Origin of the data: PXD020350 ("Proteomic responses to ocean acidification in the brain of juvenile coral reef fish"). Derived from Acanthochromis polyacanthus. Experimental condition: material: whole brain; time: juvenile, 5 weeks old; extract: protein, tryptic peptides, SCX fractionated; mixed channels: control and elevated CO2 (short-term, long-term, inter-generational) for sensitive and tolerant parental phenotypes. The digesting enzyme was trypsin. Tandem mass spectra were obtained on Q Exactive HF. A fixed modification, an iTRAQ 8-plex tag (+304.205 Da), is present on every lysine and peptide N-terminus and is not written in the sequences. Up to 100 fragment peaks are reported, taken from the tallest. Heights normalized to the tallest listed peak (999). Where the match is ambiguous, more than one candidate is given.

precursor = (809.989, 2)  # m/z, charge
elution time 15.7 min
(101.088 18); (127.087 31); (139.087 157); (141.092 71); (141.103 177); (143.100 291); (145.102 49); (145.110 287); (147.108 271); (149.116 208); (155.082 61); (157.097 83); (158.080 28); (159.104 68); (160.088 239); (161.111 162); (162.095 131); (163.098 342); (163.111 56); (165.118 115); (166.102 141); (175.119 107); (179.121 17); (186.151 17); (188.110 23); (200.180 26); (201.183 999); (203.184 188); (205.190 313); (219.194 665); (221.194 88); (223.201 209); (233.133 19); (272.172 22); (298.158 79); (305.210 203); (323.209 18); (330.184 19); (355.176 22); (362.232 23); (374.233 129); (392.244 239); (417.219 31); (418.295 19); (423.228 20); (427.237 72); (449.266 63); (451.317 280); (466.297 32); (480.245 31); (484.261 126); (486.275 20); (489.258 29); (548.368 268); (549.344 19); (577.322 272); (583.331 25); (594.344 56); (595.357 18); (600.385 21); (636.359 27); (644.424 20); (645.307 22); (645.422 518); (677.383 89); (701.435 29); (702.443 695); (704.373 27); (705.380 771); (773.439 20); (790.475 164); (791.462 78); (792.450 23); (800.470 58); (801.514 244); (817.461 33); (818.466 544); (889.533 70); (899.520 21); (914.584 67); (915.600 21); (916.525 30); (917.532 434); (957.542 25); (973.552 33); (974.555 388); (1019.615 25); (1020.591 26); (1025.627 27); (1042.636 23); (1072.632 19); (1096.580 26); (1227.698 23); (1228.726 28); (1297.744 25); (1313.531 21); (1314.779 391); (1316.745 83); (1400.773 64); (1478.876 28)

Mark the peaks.
y1+ = 451.32, y2+ = 548.37, y3+ = 645.42, y4+ = 702.44, y5+ = 801.51, b1+ = 392.24, b2+ = 449.27, b3+ = 577.32, b4+ = 705.38, b5+ = 818.47, b6+ = 917.53, b7+ = 974.56, y7-NH3+ = 1025.63, b6-H2O+ = 899.52, a4+ = 677.38, a5+ = 790.48, a6+ = 889.53, cleaved tag = 305.21

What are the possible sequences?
{"SGQQIVGPPK": "99%"}

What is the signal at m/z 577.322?
m/z 577.322 is identified as b3+, representing the first 3 residues (SGQ), charge 1+.

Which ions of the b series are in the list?
b1, b2, b3, b4, b5, b6 and b7.

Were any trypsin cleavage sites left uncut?
None present.